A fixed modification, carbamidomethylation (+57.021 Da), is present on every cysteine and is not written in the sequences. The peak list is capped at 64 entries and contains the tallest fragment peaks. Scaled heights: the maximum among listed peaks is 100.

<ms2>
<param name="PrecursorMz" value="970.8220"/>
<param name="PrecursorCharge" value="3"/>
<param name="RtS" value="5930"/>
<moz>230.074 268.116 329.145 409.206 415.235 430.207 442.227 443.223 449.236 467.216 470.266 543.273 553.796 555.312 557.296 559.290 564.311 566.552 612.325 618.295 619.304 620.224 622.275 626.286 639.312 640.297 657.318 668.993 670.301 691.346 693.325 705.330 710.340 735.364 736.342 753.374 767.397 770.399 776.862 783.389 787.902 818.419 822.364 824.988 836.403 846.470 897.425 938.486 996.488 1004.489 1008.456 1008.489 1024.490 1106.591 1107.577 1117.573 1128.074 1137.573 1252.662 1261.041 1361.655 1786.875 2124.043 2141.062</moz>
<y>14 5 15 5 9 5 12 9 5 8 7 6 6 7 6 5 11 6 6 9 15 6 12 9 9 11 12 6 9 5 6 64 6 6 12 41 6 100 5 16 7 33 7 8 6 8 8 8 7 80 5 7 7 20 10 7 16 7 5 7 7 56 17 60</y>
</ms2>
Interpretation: DNVLTNLPASVPDTLDQLWLSGNNWK
P(correct): 99%
Runners-up: n/a
Modified residues: none
Chemical formula: C130H200N34O42
Calculated monoisotopic mass: 2909.4559 Da
Backbone bonds with an ion: 14 of 25
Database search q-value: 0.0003
Protein: Insulin-like growth factor-binding protein complex acid labile subunit (igfals, A0A6P6NPM5)
Annotation:
  230.074 b2
  329.145 b3
  430.207 y3-NH3
  442.227 b4
  543.273 b5
  559.290 y9(2+)
  618.295 y5
  639.312 b6-H2O
  640.297 b6-NH3
  657.318 b6
  670.301 int(PDTLDQ)
  705.330 y6
  753.374 b7-NH3
  770.399 b7
  787.902 y13(2+)
  818.419 y7
  836.403 y14-H2O(2+)
  938.486 b9
  1004.489 y8
  1008.489 b10-NH3
  1106.591 b11-H2O
  1107.577 b11-NH3
  1117.573 y9
  1786.875 y15
  2124.043 y19-NH3
  2141.062 y19

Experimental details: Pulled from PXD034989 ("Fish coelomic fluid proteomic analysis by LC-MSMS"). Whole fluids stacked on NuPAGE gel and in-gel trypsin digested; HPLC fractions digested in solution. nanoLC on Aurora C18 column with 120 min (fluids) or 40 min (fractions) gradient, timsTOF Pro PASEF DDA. The proteins had been digested by trypsin. Acquired on timsTOF Pro.